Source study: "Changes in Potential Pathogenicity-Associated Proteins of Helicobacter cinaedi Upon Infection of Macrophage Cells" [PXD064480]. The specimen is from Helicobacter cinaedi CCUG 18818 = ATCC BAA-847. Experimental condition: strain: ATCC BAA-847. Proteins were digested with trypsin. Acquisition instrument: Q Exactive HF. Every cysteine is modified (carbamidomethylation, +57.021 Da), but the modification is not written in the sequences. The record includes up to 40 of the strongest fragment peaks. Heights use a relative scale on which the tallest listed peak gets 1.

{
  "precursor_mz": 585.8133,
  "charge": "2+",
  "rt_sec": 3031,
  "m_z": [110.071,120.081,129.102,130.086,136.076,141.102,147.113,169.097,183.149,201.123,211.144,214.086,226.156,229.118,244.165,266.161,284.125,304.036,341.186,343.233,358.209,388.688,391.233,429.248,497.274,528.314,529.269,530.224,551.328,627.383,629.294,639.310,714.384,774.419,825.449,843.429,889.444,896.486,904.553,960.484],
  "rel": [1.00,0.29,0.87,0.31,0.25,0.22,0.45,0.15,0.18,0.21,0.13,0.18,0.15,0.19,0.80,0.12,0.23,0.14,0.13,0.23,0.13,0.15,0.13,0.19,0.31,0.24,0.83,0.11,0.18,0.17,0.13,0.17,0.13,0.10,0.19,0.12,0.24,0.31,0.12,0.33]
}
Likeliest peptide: LPADM(ox)VVANPK [very strong]
Modifications: oxidation on M5
Matched intensity: 66%
Bond coverage: 10 of 10
Protein match: Nitrate reductase (napA, A0AAI8QH72)
Location: 488-498
Taxon: Helicobacter cinaedi
Order not shown by the fragments: none
Assignments: 147.113: y1, 244.165: y2, 358.209: y3, 429.248: y4, 528.314: y5, 627.383: y6, 774.419: y7, 889.444: y8, 960.484: y9, 529.269: y10 2+, 211.144: b2, 129.102: y1-H2O, 130.086: y1-NH3, 226.156: y2-H2O, 341.186: y3-NH3, 825.449: y8-CH4SO, 896.486: y9-CH4SO, 497.274: y10-CH4SO 2+, 183.149: a2, 141.102: int PA-CO, 169.097: int PA, 284.125: int PAD, 530.224: int PADM(ox)V, 629.294: int PADM(ox)VV